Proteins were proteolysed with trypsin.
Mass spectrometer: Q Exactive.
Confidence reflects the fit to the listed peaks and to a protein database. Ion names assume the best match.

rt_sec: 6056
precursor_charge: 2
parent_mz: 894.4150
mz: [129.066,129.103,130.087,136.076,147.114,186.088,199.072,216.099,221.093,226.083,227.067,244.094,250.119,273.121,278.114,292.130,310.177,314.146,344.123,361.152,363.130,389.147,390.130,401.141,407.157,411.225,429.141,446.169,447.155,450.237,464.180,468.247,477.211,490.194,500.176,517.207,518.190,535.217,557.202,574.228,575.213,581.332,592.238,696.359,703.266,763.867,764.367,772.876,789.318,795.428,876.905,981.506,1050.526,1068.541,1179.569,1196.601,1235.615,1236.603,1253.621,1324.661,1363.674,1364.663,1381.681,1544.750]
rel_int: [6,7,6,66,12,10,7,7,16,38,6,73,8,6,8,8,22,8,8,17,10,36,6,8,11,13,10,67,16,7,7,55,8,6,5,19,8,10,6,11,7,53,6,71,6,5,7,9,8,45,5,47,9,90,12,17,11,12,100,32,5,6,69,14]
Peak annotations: [(129.066, "internal GA"), (129.103, "y1-H2O"), (130.087, "y1-NH3"), (136.076, "Y immonium"), (147.114, "y1"), (186.088, "internal GQ"), (216.099, "a2"), (221.093, "internal YG"), (226.083, "b2-H2O"), (227.067, "b2-NH3"), (244.094, "b2"), (250.119, "internal NY-CO"), (273.121, "internal GQS"), (278.114, "internal NY"), (292.130, "internal YGA"), (310.177, "y2"), (314.146, "internal GAGQ"), (389.147, "b3-H2O"), (390.130, "b3-NH3"), (407.157, "b3"), (411.225, "y3"), (446.169, "b4-H2O"), (447.155, "b4-NH3"), (450.237, "y4-H2O"), (464.180, "b4"), (468.247, "y4"), (517.207, "b5-H2O"), (518.190, "b5-NH3"), (535.217, "b5"), (574.228, "b6-H2O"), (575.213, "b6-NH3"), (581.332, "y5"), (592.238, "b6"), (696.359, "y6"), (703.266, "b7-NH3"), (763.867, "y14-H2O++"), (764.367, "y14-NH3++"), (772.876, "y14++"), (789.318, "b8-H2O"), (795.428, "y7"), (981.506, "y8"), (1050.526, "y9-H2O"), (1068.541, "y9"), (1179.569, "y10-NH3"), (1196.601, "y10"), (1235.615, "y11-H2O"), (1236.603, "y11-NH3"), (1253.621, "y11"), (1324.661, "y12"), (1363.674, "y13-H2O"), (1364.663, "y13-NH3"), (1381.681, "y13"), (1544.750, "y14")]
Top hit: ENYGAGQSWVDLGTYK
Posterior probability: 99%
Other contenders: n/a
Molecular formula: C80H114N20O27; Theoretical neutral mass: 1786.8162 Da; Mass error: -0.4 ppm; Intensity explained: 93%; Residues the ladder does not order: E1-N2